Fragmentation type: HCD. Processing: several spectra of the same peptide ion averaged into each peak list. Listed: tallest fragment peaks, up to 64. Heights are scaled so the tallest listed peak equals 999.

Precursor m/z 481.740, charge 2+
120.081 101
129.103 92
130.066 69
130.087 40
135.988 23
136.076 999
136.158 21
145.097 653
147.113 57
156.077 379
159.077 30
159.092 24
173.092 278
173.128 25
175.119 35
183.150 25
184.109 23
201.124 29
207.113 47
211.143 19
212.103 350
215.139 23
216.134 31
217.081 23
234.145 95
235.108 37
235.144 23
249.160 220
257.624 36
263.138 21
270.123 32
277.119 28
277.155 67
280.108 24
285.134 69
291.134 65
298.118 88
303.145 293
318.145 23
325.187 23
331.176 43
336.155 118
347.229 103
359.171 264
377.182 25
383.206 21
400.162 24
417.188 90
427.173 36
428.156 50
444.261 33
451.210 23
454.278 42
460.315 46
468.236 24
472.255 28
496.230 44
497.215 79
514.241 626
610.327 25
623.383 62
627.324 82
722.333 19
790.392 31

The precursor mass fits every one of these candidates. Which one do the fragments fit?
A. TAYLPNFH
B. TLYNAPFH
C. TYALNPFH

TAYLPNFH (A).

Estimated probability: 99%
Marked peaks: 120.081 (imm. F) | 136.076 (imm. Y) | 145.097 (a2) | 156.077 (y1) | 173.092 (b2) | 183.150 (internal LP-28) | 184.109 (internal PN-28) | 207.113 (internal AY-28) | 211.143 (internal LP) | 212.103 (internal PN) | 235.108 (internal AY) | 249.160 (internal YL-28) | 257.624 (y4^2+) | 277.155 (internal YL) | 285.134 (y2-18) | 303.145 (y2) | 318.145 (b3-18) | 325.187 (internal LPN) | 336.155 (b3) | 359.171 (internal PNF) | 400.162 (y3-17) | 417.188 (y3) | 472.255 (internal LPNF) | 496.230 (y4-18) | 497.215 (y4-17) | 514.241 (y4) | 627.324 (y5) | 790.392 (y6)